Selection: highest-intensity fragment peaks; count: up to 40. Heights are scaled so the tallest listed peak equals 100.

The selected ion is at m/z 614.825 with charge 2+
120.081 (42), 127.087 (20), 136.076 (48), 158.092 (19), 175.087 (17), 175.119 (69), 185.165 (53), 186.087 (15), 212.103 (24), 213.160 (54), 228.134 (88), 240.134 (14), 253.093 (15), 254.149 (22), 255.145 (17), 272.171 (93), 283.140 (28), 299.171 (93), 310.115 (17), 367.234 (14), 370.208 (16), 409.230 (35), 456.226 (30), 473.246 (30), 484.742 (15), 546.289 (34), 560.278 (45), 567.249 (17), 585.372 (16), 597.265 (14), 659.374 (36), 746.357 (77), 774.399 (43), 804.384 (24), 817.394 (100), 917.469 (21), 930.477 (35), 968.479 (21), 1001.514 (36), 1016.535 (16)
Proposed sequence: INALAWSPNSR (prob. 0.99)
Chemical formula: C54H85N17O16 | Intensity explained: 45% | Bonds covered: 7 of 10 | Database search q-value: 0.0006 | Taxon: Salpingoeca rosetta | Residues the ladder does not order: I1-N2, P8-S10
Peak labels: y7 = 817.394, b3 = 299.171, b2 = 228.134, y6 = 746.357, y1 = 175.119, y5 = 560.278, y9 = 1001.514, y8 = 930.477, y4 = 473.246, internal-PN = 212.103, y1-NH3 = 158.092, internal-NALA = 370.208, internal-NA = 186.087

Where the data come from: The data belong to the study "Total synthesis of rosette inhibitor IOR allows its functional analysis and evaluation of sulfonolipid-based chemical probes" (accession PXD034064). Proteins were subjected to digestion with trypsin.